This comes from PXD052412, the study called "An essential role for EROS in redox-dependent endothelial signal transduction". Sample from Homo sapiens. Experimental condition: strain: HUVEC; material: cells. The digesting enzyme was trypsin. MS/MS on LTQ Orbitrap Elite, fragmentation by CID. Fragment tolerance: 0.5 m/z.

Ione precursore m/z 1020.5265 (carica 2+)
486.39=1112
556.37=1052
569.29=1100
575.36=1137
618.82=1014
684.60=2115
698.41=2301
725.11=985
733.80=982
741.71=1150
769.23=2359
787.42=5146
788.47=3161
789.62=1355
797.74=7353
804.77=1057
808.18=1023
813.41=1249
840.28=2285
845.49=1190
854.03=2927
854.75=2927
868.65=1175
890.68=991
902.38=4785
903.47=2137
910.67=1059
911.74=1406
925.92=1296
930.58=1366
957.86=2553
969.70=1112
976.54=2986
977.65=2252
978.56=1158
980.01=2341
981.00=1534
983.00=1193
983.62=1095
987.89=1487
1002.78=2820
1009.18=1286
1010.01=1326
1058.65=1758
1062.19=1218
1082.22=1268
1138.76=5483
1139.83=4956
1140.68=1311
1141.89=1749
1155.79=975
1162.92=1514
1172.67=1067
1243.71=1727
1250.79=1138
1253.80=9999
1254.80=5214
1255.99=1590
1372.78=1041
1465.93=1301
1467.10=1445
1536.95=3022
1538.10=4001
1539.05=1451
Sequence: MLVVLLQANRDPDAGIDEA [99%]
Monoisotopic mass: 2039.0357 Da
Matched intensity: 47%
Peptide ends: one end was not made by the enzyme
Ions assigned: 556.37 (b5) | 575.36 (y6) | 787.42 (y8) | 788.47 (y8 isotope) | 797.74 (b7 or b15++) | 868.65 (b8) | 902.38 (y9) | 903.47 (y9 isotope) | 911.74 (b17++) | 1058.65 (y10) | 1138.76 (b10) | 1139.83 (b10 isotope) | 1172.67 (y11) | 1243.71 (y12) | 1253.80 (b11) | 1254.80 (b11 isotope) | 1465.93 (b13) | 1467.10 (b13 isotope) | 1536.95 (b14)